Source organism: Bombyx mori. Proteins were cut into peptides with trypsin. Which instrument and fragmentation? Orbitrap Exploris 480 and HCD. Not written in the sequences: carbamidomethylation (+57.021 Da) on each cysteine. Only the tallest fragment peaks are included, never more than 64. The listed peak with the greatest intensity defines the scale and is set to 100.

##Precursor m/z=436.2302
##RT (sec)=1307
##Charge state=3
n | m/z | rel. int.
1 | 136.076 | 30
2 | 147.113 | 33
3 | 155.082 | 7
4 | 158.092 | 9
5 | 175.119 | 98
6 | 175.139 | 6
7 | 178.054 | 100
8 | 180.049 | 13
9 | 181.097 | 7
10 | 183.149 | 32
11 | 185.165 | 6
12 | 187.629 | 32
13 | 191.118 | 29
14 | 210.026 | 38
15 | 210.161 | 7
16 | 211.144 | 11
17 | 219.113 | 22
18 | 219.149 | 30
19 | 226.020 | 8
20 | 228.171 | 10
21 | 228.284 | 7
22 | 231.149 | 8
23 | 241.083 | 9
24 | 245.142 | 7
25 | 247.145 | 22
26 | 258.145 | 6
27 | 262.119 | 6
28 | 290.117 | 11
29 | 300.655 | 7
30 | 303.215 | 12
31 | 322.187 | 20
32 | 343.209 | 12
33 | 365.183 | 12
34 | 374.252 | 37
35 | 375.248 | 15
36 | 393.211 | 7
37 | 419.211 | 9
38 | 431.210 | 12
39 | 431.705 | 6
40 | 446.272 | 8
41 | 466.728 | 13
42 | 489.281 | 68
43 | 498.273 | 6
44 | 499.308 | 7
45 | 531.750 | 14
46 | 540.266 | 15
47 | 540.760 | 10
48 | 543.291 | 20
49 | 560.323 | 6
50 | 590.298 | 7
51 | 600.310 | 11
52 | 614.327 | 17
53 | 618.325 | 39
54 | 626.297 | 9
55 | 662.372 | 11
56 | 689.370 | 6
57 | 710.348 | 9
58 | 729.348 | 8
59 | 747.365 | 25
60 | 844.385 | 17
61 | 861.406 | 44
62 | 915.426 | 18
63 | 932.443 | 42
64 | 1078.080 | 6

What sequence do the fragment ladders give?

In neutral form, the 3+ precursor at m/z 436.2302 has a mass of 1305.669 Da.

y series, read from the C-terminus, starting from water plus a proton (19.018):
y1 175.119: +156.101 = R
y2 303.215: +128.096 = K
y3 374.252: +71.037 = A
y4 489.281: +115.029 = D
y5 618.325: +129.044 = E
y6 747.365: +129.040 = E
y7 861.406: +114.041 = N
y8 932.443: +71.037 = A
Remaining mass between the last y ion and MH+: 374.23 = a gap that this step does not resolve

For the b series, read from the N-terminus and start from a proton (1.007):
b2 228.171: +227.164 = a mass that would fit K + V
b4 446.272: +218.101 = a mass that would fit A + F
b5 560.323: +114.051 = N
b6 689.370: +129.047 = E

Given the precursor mass, the b ion at 228.171 and the y ion at 932.443 break bonds that are 147.07 apart: F

So far the sequence reads (227.164 Da)FANEEDAKR, with masses in place of the unread parts.

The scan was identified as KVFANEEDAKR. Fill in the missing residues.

227.164 Da is KV, whose residues add up to 227.163.
Its calculated mass is 1305.668 Da, and the precursor gives 1305.669.

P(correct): 0.99
Peaks accounted for: y1 (175.119), y4 (489.281), y7 (861.406), y8 (932.443), y5 (618.325), y3 (374.252), y3^2 (187.629), VF-CO internal (219.149), FA-CO internal (191.118), y6 (747.365), FA internal (219.113), VF internal (247.145), b5-NH3 (543.291), b8-H2O (915.426), y7-NH3 (844.385), y9^2 (540.266), y9-NH3^2 (531.750), y8^2 (466.728), y2 (303.215), y7^2 (431.210), y6-H2O^2 (365.183), b2-NH3 (211.144), y5-H2O (600.310), b2 (228.171), y1-NH3 (158.092), y6-H2O (729.348), b4 (446.272), y4^2 (245.142), y5-H2O^2 (300.655), b2-H2O (210.161), b5 (560.323), b6 (689.370)